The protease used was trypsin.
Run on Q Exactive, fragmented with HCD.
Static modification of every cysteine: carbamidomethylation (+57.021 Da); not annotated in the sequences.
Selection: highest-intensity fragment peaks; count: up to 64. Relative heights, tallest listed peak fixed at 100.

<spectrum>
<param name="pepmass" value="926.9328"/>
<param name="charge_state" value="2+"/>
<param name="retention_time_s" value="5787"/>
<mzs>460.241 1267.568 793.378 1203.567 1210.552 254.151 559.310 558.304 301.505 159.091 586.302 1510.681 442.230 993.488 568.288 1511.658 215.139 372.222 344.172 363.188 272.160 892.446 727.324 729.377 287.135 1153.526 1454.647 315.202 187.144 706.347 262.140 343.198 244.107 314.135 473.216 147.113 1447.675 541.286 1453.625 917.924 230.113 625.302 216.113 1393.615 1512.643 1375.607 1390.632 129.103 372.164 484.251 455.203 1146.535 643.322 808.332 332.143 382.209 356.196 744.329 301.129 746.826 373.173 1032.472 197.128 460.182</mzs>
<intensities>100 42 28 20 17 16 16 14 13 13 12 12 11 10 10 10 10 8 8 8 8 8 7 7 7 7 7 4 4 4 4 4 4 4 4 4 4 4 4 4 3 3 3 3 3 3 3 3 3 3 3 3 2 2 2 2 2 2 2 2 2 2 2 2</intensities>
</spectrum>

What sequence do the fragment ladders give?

At charge 2+, a precursor m/z of 926.9328 gives a neutral mass of 1851.851 Da.

y ladder, starting at 19.018 for water plus a proton, read from the C-terminus:
y1 147.113: +128.095 = K
y2 262.140: +115.027 = D
y3 363.188: +101.048 = T
y4 460.241: +97.053 = P
y5 559.310: +99.069 = V
y6 706.347: +147.037 = M(+15.99)
y7 793.378: +87.031 = S
y8 892.446: +99.068 = V
y9 993.488: +101.042 = T
y10 1153.526: +160.038 = C(+57.02)
y11 1210.552: +57.026 = G
y12 1267.568: +57.016 = G
y14 1510.681: +243.113 = possibly D + K, or G + W
What remains between the final y ion and the whole peptide (MH+)? 342.18 = possibly R + W

Series: b; read from: N-terminus; start: a proton (1.007):
b2 215.139: +214.132 = possibly L/I + T
b3 272.160: +57.021 = G
b4 343.198: +71.038 = A
b6 586.302: +243.104 = possibly D + K, or D + Q, or E + N, or G + W
b7 643.322: +57.020 = G
b ion 1393.615: +750.293 = a gap, left open

That gives [gap 214.132]GA[gap 243.104]GGCTVSM[+15.9949]VPTDK; these steps do not settle the rest.

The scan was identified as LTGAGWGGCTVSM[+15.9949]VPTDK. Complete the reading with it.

The gap of 214.132 is LT, calculated 214.132.
The gap of 243.104 is GW, calculated 243.101.
The peptide's calculated mass is 1851.850 Da.

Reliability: confident, 99%
Identified fragments: 147.113 [y1], 262.140 [y2], 363.188 [y3], 460.241 [y4], 559.310 [y5], 706.347 [y6], 793.378 [y7], 892.446 [y8], 993.488 [y9], 1153.526 [y10], 1210.552 [y11], 1267.568 [y12], 727.324 [y13^2+], 1510.681 [y14], 215.139 [b2], 272.160 [b3], 343.198 [b4], 586.302 [b6], 643.322 [b7], 1393.615 [b14], 129.103 [y1-18], 442.230 [y4-18], 729.377 [y7-64], 1203.567 [y12-64], 746.826 [y14-18^2+], 197.128 [b2-18], 254.151 [b3-18], 382.209 [b5-18], 568.288 [b6-18], 1375.607 [b14-18], 187.144 [a2], 315.202 [a4], 558.304 [a6], 917.924 [parent-18^2+], 216.113 [internal-GW-28], 230.113 [internal-TGA], 244.107 [internal-GW], 287.135 [internal-TGAG], 301.129 [internal-GWG], 314.135 [internal-PTD], 372.164 [internal-GAGW], 159.091 [imm. W]